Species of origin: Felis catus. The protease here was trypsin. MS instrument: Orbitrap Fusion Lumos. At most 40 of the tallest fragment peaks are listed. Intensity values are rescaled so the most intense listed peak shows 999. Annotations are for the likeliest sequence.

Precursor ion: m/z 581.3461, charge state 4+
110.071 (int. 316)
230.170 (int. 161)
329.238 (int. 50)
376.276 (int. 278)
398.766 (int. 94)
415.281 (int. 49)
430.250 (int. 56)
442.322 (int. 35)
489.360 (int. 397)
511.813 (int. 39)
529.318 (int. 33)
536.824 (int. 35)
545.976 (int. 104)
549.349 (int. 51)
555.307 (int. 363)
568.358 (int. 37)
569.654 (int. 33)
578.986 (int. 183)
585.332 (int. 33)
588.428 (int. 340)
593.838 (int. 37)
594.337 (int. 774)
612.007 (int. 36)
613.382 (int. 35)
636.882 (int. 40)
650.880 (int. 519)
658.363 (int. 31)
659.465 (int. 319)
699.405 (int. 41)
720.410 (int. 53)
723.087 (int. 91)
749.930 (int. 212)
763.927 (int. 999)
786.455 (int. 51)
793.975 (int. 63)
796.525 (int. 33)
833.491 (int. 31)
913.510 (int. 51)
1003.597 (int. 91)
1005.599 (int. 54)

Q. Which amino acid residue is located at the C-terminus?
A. Lysine, K.

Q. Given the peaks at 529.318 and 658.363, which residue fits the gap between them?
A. Gap of 129.045 observed, consistent with residue mass 129.043 for glutamate (E).

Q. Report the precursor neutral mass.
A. First m/z − 1.00728, then × 4: 2321.355 Da.

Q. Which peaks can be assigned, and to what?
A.
  763.93 b10++
  594.34 b7++
  650.88 b8++
  489.36 y2
  555.31 b11+++
  588.43 y3
  659.47 y4
  110.07 imm H
  376.28 y1
  578.99 b12+++
  230.17 tag ion
  398.77 y5++
  430.25 b2
  1005.60 y7-NH3
  699.41 b9++
  511.81 y7++
  568.36 y8++
  612.01 b13+++
  536.82 b6++
  796.53 y5
  529.32 b3
  585.33 b7-H2O++
  658.36 b4

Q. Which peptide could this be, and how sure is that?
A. [+229.1629]-AEVEGK[+229.1629]DLPEHAVLK[+229.1629]
Reliability: 0.99

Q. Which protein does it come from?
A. Uncharacterized protein (HNRNPU, A0ABI7WM29), residues 621 to 635.

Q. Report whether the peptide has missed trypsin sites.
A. Missed cleavages: 1; C-terminal to K6.